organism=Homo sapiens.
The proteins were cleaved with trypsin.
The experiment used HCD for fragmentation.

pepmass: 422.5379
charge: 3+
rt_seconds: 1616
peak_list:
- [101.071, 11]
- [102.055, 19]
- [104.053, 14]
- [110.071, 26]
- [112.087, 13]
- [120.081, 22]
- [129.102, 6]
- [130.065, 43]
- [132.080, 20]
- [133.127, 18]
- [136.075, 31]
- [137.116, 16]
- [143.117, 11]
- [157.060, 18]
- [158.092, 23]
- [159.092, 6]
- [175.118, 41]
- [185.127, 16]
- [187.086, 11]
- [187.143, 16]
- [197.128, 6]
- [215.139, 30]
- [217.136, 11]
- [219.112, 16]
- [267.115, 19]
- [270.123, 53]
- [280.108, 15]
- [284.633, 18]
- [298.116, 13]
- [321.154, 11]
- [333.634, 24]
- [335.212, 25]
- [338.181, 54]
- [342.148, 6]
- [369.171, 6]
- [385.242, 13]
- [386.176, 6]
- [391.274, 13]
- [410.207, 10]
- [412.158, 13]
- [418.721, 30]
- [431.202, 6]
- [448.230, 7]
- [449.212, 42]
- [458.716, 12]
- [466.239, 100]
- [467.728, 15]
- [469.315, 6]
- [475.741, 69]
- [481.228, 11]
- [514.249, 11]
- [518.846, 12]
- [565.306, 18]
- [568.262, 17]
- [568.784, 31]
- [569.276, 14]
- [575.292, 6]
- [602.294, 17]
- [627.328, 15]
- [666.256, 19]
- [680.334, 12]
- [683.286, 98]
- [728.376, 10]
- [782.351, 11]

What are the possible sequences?
EWNRDVQYR - 0.99

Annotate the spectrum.
466.239 is y3; 683.286 is b5-H2O; 475.741 is y7²⁺; 338.181 is y2; 449.212 is y3-NH3; 175.118 is y1; 136.075 is imm(Y); 568.784 is y8²⁺; 418.721 is y6²⁺; 158.092 is y1-NH3; 102.055 is a1; 565.306 is y4; 284.633 is b4-H2O²⁺; 568.262 is b4-H2O; 412.158 is b3-H2O; 112.087 is imm(R-NH3); 298.116 is b2-H2O; 680.334 is y5; 321.154 is y2-NH3; 782.351 is b6-H2O; 101.071 is imm(Q); 410.207 is y6-NH3²⁺; 448.230 is y3-H2O; 386.176 is int(NRD); 159.092 is imm(W); 342.148 is b5-H2O²⁺

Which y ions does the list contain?
y1, y2, y3, y4, y5, y6, y7 and y8.

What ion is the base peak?
The ion y3 accounts for m/z 466.239: the last 3 residues (QYR), charge 1+.